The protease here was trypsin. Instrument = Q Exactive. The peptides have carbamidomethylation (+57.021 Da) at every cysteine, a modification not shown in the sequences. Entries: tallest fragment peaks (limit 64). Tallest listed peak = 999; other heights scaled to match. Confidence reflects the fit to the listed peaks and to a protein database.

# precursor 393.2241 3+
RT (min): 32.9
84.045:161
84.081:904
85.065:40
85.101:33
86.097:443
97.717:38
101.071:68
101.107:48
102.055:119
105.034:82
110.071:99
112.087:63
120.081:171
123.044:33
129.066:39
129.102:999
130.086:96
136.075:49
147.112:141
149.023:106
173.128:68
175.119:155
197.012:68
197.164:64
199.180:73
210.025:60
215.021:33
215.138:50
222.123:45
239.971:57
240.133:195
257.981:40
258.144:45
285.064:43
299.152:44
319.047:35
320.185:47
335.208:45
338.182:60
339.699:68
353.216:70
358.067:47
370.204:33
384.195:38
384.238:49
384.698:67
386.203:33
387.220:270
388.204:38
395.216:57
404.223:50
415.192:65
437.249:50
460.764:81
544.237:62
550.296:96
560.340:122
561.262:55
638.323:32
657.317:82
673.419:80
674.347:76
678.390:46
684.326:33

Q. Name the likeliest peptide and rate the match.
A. EKLEKFQQK
Conf.: very strong
Close rivals: nothing close

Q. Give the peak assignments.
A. 147.112 y1 +K, 550.296 y4 +FQQ, 678.390 y5 +K, 339.699 y5 2+, 404.223 y6 2+ +E, 460.764 y7 2+ +L, 258.144 b2 +EK, 129.102 y1-H2O, 130.086 y1-NH3, 386.203 y3-NH3, 395.216 y6-H2O 2+, 240.133 b2-H2O, 353.216 b3-H2O, 102.055 a1, 387.220 precursor-H2O 3+, 84.045 Imm-E-H2O, 84.081 Imm-K-NH3, 86.097 Imm-L/I, 101.071 Imm-Q, 101.107 Imm-K, 120.081 Imm-F

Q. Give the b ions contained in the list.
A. b2.

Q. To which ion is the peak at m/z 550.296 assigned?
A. At m/z 550.296: y4, corresponding to the last 4 residues (FQQK), charge 1+.